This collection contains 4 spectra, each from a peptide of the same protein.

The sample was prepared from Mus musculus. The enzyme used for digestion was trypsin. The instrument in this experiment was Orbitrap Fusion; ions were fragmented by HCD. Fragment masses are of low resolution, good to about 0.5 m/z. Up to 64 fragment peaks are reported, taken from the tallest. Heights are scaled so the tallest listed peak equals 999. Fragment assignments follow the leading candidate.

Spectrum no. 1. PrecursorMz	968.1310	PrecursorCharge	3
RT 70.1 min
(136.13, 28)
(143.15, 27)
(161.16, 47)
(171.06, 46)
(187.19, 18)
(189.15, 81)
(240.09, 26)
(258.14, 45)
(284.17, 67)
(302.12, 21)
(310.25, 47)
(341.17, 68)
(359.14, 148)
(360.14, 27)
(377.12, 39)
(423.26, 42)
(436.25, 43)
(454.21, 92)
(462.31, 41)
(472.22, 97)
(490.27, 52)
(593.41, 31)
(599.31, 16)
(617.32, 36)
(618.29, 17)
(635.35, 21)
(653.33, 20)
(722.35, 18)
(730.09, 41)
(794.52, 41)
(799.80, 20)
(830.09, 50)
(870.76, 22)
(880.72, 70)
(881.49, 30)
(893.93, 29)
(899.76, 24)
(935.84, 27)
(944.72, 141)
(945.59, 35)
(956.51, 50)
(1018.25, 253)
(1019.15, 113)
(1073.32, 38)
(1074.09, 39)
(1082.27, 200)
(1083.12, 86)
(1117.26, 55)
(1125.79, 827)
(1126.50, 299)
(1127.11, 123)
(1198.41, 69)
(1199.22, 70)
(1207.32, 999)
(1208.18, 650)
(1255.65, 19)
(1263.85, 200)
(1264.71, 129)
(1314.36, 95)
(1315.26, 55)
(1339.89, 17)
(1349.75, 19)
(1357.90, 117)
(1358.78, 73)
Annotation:
mz,ion
1207.32,y_20^2+
1125.79,y_19^2+
1126.50,b_10-NH3
1018.25,y_17^2+
1082.27,y_18^2+ or b_19-H2O^2+
1263.85,y_21^2+
359.14,b_4-H2O
944.72,y_16^2+
1357.90,y_23^2+
472.22,b_5-H2O
1314.36,y_22^2+
189.15,b_2
880.72,y_15^2+
490.27,b_5
830.09,y_14^2+
310.25,y_2
161.16,a_2
171.06,b_2-H2O
258.14,b_3-H2O
423.26,y_3
794.52,y_13^2+
730.09,y_12^2+
377.12,b_4
593.41,y_5
136.13,imm(Y)
360.14,b_4-H2O M+1
635.35,b_6-H2O
653.33,b_6
Likeliest peptide: STSTLYSQFQTAESENRSYEGILYK [99%]

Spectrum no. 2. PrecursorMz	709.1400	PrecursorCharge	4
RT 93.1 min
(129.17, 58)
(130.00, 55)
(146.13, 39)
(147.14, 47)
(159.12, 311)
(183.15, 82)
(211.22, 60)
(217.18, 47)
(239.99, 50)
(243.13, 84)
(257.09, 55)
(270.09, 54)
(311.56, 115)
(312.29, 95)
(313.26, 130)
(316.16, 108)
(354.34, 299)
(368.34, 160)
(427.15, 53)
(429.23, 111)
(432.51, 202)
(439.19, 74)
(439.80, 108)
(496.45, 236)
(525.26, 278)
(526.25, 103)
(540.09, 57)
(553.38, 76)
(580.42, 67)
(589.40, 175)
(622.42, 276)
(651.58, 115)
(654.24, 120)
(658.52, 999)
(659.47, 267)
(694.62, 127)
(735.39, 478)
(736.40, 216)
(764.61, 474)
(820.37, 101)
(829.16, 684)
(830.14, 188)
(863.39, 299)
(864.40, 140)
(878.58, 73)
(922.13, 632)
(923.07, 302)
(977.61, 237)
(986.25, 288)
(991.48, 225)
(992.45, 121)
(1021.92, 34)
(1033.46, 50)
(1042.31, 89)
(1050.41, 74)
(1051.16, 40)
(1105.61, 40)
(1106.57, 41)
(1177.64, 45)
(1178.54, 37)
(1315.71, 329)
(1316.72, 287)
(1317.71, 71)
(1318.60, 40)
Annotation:
mz,ion
658.52,y_11^2+
829.16,y_14^2+
922.13,y_15^2+
735.39,b_7
764.61,y_13^2+
1315.71,y_11
159.12,imm(W)
863.39,b_8
986.25,y_16^2+
1316.72,y_11 M+1
525.26,b_5
622.42,b_6
496.45,b_9^2+
991.48,b_9
736.40,b_7 M+1
432.51,b_8^2+
589.40,b_10^2+
368.34,b_7^2+
864.40,b_8 M+1
313.26,b_3
992.45,b_9 M+1
311.56,b_6^2+
526.25,b_5 M+1
553.38,y_9^2+
439.19,y_7^2+
147.14,y_1
1177.64,b_10
1106.57,y_18^2+
1105.61,y_9
1178.54,b_10 M+1
Likeliest peptide: GVRPDPLQQWELVPIEVFEARQVK [99%]

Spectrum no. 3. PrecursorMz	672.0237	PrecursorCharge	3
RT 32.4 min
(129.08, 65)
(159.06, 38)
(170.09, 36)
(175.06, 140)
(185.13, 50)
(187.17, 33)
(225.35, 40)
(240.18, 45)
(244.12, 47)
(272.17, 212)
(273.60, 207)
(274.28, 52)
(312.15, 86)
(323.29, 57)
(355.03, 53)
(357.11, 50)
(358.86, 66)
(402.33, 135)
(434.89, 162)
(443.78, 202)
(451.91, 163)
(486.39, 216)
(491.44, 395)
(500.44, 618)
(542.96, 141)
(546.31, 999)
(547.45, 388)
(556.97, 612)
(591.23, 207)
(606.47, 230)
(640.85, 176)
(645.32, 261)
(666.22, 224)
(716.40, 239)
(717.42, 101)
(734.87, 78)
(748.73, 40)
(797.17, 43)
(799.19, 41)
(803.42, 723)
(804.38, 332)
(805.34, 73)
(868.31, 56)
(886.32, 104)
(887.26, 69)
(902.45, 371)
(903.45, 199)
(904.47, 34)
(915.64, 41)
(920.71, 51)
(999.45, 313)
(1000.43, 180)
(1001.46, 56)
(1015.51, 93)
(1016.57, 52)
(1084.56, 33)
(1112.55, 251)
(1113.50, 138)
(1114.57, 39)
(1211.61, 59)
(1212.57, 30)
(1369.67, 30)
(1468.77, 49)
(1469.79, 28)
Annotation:
mz,ion
546.31,y_4
803.42,y_7
500.44,b_10^2+
556.97,b_11^2+
491.44,b_10-H2O^2+
547.45,y_4 M+1
902.45,y_8
804.38,y_7 M+1
999.45,b_10
645.32,y_5
1112.55,b_11
716.40,y_6
606.47,b_12^2+
666.22,precursor-H2O^3+
273.60,y_4^2+
591.23,y_17^3+
443.78,b_9^2+
903.45,y_8 M+1
1000.43,b_10 M+1
640.85,b_13-H2O^2+
451.91,y_8^2+
434.89,b_9-H2O^2+ or y_12^3+
175.06,y_1
1113.50,b_11 M+1
402.33,y_7^2+
886.32,b_9 or y_17^2+
717.42,y_6 M+1
1015.51,y_9
312.15,y_2
734.87,b_15^2+
358.86,y_6^2+
1211.61,b_12
323.29,y_5^2+
868.31,b_9-H2O
1016.57,y_9 M+1
920.71,b_18^2+
1468.77,b_15
244.12,b_2
225.35,y_3^2+
1212.57,b_12 M+1
1369.67,b_14
1469.79,b_15 M+1
Likeliest peptide: QDGRGTPSSLLVSAVPHHR [99%]

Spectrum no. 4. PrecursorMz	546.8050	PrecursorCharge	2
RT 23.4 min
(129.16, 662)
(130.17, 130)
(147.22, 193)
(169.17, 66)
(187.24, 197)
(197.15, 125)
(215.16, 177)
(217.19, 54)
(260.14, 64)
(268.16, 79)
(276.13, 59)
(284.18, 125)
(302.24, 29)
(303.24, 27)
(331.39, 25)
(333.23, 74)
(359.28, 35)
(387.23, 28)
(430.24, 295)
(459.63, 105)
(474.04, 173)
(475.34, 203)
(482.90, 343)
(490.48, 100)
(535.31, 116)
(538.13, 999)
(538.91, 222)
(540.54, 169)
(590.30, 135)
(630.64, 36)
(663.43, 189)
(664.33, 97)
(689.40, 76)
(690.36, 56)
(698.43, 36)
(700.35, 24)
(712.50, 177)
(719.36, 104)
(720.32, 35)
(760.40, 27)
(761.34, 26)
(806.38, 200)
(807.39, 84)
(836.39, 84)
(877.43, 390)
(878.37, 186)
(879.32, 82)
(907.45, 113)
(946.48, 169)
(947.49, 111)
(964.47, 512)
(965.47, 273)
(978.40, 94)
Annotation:
mz,ion
538.13,precursor-H2O^2+
129.16,y_1-H2O
964.47,y_8
482.90,y_8^2+
430.24,y_3
965.47,y_8 M+1
147.22,y_1
663.43,b_6
946.48,b_8
535.31,b_5
907.45,y_7
664.33,b_6 M+1
836.39,y_6
268.16,b_5^2+
689.40,y_5
333.23,y_2
169.17,b_2-NH3
387.23,b_4-NH3
760.40,b_7
Likeliest peptide: KGAFMKPWK [99%]

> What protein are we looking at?
Myotubularin-related protein 5 (Sbf1, Q6ZPE2).